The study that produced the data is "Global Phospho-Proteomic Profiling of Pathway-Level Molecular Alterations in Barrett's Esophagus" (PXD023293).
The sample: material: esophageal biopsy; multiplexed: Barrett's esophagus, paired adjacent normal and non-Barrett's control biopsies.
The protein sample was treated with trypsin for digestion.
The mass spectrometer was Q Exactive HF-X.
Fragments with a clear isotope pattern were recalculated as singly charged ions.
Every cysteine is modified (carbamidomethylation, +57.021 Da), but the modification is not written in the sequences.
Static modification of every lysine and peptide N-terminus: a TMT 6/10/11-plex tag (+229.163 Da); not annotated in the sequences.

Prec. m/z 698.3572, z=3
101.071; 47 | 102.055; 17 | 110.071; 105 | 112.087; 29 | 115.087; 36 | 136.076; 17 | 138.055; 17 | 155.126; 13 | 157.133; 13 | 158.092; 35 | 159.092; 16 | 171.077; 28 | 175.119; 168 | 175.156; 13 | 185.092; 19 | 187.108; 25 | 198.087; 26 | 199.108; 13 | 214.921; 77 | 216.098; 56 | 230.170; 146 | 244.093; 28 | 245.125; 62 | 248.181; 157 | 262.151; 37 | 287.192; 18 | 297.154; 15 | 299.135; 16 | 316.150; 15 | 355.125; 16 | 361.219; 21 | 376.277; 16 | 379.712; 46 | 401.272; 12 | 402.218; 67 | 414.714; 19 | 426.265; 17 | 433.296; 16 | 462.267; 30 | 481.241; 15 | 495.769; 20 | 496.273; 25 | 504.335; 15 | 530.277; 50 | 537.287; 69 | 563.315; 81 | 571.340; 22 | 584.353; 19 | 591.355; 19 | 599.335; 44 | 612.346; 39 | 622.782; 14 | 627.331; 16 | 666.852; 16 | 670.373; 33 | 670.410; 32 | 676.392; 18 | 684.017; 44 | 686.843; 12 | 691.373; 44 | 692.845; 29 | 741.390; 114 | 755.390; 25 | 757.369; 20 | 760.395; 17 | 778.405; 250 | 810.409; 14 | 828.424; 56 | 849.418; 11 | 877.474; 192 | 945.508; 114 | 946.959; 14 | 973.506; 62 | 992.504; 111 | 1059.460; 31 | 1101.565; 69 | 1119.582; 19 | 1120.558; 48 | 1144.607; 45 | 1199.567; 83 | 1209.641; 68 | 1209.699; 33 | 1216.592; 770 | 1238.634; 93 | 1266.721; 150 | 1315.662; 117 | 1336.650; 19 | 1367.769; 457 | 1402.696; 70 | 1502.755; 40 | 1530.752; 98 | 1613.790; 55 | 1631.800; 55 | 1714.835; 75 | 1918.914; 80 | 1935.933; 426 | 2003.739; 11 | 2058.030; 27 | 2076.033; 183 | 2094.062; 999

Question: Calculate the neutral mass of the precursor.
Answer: Take the m/z, subtract 1.00728, multiply what remains by 3, and you get 2092.050 Da.

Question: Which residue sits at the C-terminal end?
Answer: The residue is arginine (R).

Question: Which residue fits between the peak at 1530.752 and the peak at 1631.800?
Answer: The two peaks differ by 101.048; this matches threonine (T), residue mass 101.048.

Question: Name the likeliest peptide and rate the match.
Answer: GRWESQQDVSQTTVSR
P(correct): 99%

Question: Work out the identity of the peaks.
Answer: 101.071 -> imm(Q), 102.055 -> imm(E), 112.087 -> imm(R-NH3), 158.092 -> y1-NH3, 159.092 -> imm(W), 175.119 -> y1, 187.108 -> int VS, 198.087 -> int SQ-H2O, 216.098 -> int SQ, 230.170 -> intact tag, 244.093 -> int QD, 245.125 -> y2-NH3, 262.151 -> y2, 287.192 -> b1, 361.219 -> y3, 379.712 -> b4^2, 414.714 -> b5-NH3^2, 426.265 -> b2-NH3, 462.267 -> y4, 563.315 -> y5, 612.346 -> b3-NH3, 691.373 -> y6, 692.845 -> b10-H2O^2, 741.390 -> b4-NH3, 757.369 -> b11-NH3^2, 760.395 -> y7-H2O, 778.405 -> y7, 828.424 -> b5-NH3, 877.474 -> y8, 945.508 -> a6, 973.506 -> b6, 992.504 -> y9, 1101.565 -> b7, 1120.558 -> y10, 1199.567 -> b8-NH3, 1216.592 -> b8, 1315.662 -> b9, 1402.696 -> b10, 1502.755 -> a11, 1530.752 -> b11, 1613.790 -> b12-H2O, 1631.800 -> b12, 1714.835 -> b13-H2O